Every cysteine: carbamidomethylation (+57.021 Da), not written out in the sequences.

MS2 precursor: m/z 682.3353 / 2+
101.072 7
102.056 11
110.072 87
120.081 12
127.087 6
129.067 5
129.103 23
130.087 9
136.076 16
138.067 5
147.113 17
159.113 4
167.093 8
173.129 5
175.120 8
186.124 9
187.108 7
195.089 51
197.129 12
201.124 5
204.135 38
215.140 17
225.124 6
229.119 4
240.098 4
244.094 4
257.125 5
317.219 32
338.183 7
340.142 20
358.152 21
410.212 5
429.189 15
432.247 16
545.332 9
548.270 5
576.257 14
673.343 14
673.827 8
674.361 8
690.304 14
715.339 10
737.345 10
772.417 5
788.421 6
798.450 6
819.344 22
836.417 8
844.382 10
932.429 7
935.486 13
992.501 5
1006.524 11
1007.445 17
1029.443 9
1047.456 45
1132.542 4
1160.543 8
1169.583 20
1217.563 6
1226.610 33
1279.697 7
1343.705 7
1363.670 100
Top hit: HGYAFNELDLGK, probability 0.99
PTMs: none; Monoisotopic mass: 1362.6568 Da; Error: -0.6 ppm; Explained intensity: 78%; Backbone bonds with an ion: 11 of 11; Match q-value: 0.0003; Measured neutral mass: 1362.656 Da; Stretches of unproven order: none
Marked peaks:
102.056: immonium E
110.072: immonium H
120.081: immonium F
129.103: y(1)-H2O+
130.087: y(1)-NH3+
136.076: immonium Y
147.113: y(1)+
167.093: a(2)+
186.124: y(2)-H2O+
187.108: y(2)-NH3+
195.089: b(2)+
201.124: internal-LD-CO
204.135: y(2)+
229.119: internal-LD
244.094: internal-NE
317.219: y(3)+
340.142: b(3)-H2O+
358.152: b(3)+
429.189: b(4)+
432.247: y(4)+
545.332: y(5)+
576.257: b(5)+
673.827: precursor-NH3++
690.304: b(6)+
788.421: y(7)+
819.344: b(7)+
932.429: b(8)+
935.486: y(8)+
1006.524: y(9)+
1029.443: b(9)-H2O+
1047.456: b(9)+
1132.542: a(10)+
1160.543: b(10)+
1169.583: y(10)+
1217.563: b(11)+
1226.610: y(11)+
1363.670: precursor+

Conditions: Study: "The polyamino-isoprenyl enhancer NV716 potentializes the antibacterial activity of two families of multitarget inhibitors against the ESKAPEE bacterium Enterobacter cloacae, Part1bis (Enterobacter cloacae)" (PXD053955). The sample was obtained from Enterobacter cloacae. Sample conditions: strain: ATCC 23355; material: cell lysate; extract: streptavidin enrichment of click-labelled proteins. Digestion was done with trypsin. The experiment used Q Exactive Plus as its mass spectrometer. Multiply charged fragments may be listed at their singly charged m/z, since the data were charge-deconvoluted.